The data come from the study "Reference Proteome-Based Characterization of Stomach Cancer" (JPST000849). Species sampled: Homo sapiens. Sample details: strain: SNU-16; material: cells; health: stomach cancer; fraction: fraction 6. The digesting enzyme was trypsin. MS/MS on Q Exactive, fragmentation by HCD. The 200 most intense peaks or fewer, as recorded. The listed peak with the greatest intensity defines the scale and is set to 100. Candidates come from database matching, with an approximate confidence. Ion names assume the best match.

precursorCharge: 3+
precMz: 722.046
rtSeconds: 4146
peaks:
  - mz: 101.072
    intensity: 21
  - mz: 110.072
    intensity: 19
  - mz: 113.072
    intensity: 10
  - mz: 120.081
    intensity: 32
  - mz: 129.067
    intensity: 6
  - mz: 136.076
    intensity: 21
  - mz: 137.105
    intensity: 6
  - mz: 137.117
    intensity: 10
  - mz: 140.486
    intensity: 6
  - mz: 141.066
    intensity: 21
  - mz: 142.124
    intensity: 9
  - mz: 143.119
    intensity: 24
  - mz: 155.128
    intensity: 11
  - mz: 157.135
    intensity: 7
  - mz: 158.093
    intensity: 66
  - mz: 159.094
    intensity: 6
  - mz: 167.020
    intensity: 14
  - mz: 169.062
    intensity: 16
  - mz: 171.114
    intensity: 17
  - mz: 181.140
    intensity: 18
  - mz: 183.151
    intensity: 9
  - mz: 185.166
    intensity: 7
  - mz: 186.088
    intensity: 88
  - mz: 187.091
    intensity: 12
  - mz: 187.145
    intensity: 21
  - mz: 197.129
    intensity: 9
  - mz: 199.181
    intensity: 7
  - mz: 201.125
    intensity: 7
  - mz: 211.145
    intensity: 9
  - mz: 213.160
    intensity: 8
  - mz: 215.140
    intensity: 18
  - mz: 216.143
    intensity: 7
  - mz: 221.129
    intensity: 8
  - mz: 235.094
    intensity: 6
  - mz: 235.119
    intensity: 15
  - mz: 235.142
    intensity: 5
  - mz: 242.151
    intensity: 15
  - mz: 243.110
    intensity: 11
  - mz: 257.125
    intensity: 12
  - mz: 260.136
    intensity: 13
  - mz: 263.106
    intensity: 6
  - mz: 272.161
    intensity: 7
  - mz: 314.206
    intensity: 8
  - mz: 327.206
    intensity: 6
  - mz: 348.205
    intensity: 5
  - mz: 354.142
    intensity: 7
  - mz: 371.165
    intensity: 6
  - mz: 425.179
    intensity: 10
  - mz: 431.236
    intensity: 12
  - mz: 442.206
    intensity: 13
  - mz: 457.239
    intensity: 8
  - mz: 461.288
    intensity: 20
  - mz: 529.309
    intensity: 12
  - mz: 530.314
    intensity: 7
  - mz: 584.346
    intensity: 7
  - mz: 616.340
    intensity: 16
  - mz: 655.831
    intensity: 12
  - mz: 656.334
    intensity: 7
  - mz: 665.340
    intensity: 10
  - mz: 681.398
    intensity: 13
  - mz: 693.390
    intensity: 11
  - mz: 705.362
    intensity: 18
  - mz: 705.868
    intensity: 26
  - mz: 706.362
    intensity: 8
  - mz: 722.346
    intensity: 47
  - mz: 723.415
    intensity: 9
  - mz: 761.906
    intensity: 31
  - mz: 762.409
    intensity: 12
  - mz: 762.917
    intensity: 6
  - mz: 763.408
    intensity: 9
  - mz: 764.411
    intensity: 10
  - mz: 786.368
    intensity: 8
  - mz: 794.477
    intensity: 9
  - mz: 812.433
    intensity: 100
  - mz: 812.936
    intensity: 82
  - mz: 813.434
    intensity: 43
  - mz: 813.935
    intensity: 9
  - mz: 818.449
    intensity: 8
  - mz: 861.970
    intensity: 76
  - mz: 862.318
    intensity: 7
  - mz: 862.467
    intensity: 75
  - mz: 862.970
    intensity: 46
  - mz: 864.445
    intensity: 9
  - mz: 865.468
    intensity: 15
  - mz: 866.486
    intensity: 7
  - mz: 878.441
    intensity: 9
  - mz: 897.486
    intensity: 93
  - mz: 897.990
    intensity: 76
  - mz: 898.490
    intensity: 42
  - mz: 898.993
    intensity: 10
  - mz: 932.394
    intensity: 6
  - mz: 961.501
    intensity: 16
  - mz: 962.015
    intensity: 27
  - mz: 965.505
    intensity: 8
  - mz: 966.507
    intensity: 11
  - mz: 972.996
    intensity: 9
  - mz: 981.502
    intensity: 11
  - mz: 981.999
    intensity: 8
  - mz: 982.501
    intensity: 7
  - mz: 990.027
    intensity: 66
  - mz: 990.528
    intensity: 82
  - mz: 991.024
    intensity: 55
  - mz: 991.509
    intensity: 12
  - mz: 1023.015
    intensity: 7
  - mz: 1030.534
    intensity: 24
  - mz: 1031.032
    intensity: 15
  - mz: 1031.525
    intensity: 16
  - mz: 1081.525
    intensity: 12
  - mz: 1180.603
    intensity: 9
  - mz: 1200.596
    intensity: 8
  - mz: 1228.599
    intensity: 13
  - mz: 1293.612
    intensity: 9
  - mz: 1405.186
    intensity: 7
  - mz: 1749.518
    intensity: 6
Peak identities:
* 181.14 = y1 +R[Label:13C(6)]
* 431.24 = y3 +YS
* 786.37 = y6 +PEE
* 655.83 = y10^2
* 705.36 = y11^2 +V
* 761.91 = y12^2 +I
* 812.43 = y13^2 +T
* 861.97 = y14^2 +V
* 897.49 = y15^2 +A
* 990.03 = y17^2 +GQ
* 186.09 = b2 +NA
* 243.11 = b3 +G
* 371.17 = b4 +Q
* 442.21 = b5 +A
* 169.06 = b2-17
* 354.14 = b4-17
* 425.18 = b5-17
* 158.09 = a2
* 129.07 = internal AG
* 143.12 = internal AV-28
* 171.11 = internal AV
* 185.17 = internal IV-28
* 187.15 = internal TI-28
* 197.13 = internal TI-18
* 201.13 = internal VT
* 213.16 = internal IV
* 215.14 = internal TI
* 257.13 = internal AGQ
* 272.16 = internal AVT
* 314.21 = internal VTI
* 101.07 = Imm-Q
* 136.08 = Imm-Y
* 159.09 = a2 iso1
* 187.09 = b2 iso1
* 216.14 = internal TI iso1
* 656.33 = y10^2 iso1
* 705.87 = y11^2 iso1
* 762.41 = y12^2 iso1
* 762.92 = y12^2 iso2
* 812.94 = y13^2 iso1
* 813.43 = y13^2 iso2
* 813.94 = y13^2 iso3
* 862.47 = y14^2 iso1
* 862.97 = y14^2 iso2
* 897.99 = y15^2 iso1
* 898.49 = y15^2 iso2
* 898.99 = y15^2 iso3
* 990.53 = y17^2 iso1
* 991.02 = y17^2 iso2
Best hit: NAGQAVTIVAQYR[Label:13C(6)]PEEYSR[Label:13C(6)] [99%]
Modified residues: a heavy SILAC label on R13 and a heavy SILAC label on R19
Chemical formula: C81[13C]12H146N28O31
Calculated mass: 2163.1111 Da
Explained intensity: 66%
Bonds covered: 11 of 18
From protein: Disks large homolog 1 (DLG1, Q12959)
Residues: 534-552
Taxon: Homo sapiens
Observed mass: 2163.116 Da
Residues the ladder does not order: N1-A2, A10-R13, P14-E16, Y17-S18